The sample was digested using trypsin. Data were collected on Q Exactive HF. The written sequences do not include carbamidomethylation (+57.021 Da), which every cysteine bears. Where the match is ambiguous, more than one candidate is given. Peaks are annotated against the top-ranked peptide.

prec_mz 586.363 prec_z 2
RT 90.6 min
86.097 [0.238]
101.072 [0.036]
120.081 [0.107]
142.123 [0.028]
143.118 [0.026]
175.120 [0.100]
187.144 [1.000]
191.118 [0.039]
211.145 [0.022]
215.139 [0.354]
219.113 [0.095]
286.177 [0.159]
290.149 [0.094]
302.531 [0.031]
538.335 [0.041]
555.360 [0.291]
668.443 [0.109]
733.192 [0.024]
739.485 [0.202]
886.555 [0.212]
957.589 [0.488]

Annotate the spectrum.
175.120 [y_1], 555.360 [y_5], 668.443 [y_6], 739.485 [y_7], 886.555 [y_8], 957.589 [y_9], 215.139 [b_2], 286.177 [b_3], 538.335 [y_5-NH3], 187.144 [a_2], 191.118 [internal AF-CO], 211.145 [internal LP], 219.113 [internal AF], 290.149 [internal AFA], 86.097 [imm. L/I], 120.081 [imm. F]

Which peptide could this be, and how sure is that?
TIAFALPLVAR, 99%

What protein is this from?
DEAD/DEAH box helicase (PWF71_11020, A0AAJ5V6W4, Microbacterium maritypicum), residues 53 to 63; number of other genes with the same peptide: 1.

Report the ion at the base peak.
The signal at m/z 187.144 is annotated a_2: the first 2 residues (TI), charge 1+, minus CO.